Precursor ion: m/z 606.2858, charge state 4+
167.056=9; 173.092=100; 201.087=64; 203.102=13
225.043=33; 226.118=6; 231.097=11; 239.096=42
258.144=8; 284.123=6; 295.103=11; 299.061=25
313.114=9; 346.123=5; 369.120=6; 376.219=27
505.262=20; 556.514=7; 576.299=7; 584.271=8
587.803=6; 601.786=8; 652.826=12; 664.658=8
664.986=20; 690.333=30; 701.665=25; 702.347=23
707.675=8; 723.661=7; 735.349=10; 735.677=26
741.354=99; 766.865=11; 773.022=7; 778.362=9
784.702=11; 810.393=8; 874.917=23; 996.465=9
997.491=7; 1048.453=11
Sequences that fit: {"AETEDKESEVKKNEDNAETQK": "99%"}
Modifications: none; Error: -0.1 ppm; Measured neutral mass: 2421.114 Da; Order not fixed by the main ion series: A1-E2, D5-K6, S8-V10, N13-D15, T19-K21
Peak assignments: 376.219: y3+, 505.262: y4+, 576.299: y5+, 690.333: y6+, 1048.453: y9+, 652.826: y11++, 810.393: y14++, 874.917: y15++, 996.465: y17++, 664.658: y17+++, 707.675: y18+++, 741.354: y19+++, 201.087: b2+, 258.144: y2-NH3+, 284.123: b3-H2O+, 173.092: a2+, 601.786: precursor-H2O++++, 203.102: int(ET-CO), 231.097: int(ET), 346.123: int(TED)

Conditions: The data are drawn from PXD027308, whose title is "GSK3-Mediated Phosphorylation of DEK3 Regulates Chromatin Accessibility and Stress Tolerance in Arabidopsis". Sample origin: Arabidopsis thaliana. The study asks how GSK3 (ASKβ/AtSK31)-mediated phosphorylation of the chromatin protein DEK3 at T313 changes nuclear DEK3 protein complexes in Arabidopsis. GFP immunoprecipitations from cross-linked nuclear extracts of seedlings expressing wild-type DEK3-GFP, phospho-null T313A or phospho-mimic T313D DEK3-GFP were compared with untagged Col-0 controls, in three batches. Sample details: material: seedling nuclei; time: 10 days old; genotype: DEK3 T313D-GFP (phospho-mimic); treatment: GFP immunoprecipitation; extract: anti-GFP pull-down of cross-linked nuclear extract. The protease used was trypsin. The peptide ions were fragmented by HCD; the mass spectrometer was Q Exactive.